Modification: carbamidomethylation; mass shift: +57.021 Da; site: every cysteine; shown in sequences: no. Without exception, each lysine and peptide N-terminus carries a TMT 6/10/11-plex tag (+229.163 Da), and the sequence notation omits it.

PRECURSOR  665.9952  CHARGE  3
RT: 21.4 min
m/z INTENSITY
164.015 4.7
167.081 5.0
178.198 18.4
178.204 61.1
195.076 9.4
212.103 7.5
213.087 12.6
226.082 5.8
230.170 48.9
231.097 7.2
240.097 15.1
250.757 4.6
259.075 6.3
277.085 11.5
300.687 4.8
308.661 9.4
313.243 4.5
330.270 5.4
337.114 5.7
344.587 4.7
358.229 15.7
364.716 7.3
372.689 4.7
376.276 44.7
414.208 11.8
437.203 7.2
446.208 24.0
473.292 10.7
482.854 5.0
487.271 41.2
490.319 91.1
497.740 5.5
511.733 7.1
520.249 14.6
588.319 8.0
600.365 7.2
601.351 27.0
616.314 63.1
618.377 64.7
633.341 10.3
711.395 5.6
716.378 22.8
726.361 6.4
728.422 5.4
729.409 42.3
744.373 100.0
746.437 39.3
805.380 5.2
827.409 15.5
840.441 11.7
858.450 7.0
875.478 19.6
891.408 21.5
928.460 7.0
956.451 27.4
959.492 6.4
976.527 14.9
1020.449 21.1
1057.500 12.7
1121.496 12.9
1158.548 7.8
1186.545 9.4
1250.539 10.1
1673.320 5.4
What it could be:
* QEEQM(+15.99)ETEQQNK	almost certain
Formula: C75[13C]8H136N20[15N]2O32S | Calculated monoisotopic mass: 1994.9621 Da | Backbone bonds with an ion: 11 of 11 | Observed mass: 1994.964 Da | Residues the ladder does not order: none
What each peak is: b4 at 744.37, y2 at 490.32, y3 at 618.38, b3 at 616.31, intact tag at 230.17, y1 at 376.28, y4-NH3 at 729.41, b2 at 487.27, y4 at 746.44, b6-CH4SO at 956.45, y3-NH3 at 601.35, a4 at 716.38, b5 at 891.41, b6 at 1020.45, y5 at 875.48, b1 at 358.23, b5-CH4SO at 827.41, y6 at 976.53, b7 at 1121.50, b7-CH4SO at 1057.50, int(ET-H2O) at 213.09, int(M(+15.99)E) at 277.09, y2-NH3 at 473.29, b8 at 1250.54, b8-CH4SO at 1186.55, a3 at 588.32, int(ET) at 231.10, y3-H2O at 600.37, y5-NH3 at 858.45, y6-NH3 at 959.49, b4-H2O at 726.36, int(M(+15.99)E-H2O) at 259.08, y4-H2O at 728.42

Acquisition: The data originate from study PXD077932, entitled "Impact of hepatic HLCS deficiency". The sample was taken from Mus musculus. Sample conditions: run type: fraction series; material: liver; genotype: Hlcs floxed; time: 24 h fasted; tmt mix: eGFP-injected control and iCre-injected Hlcs liver knockout; fraction: 14. Peptides were generated by digestion with trypsin. Instrument: Orbitrap Fusion Lumos, HCD.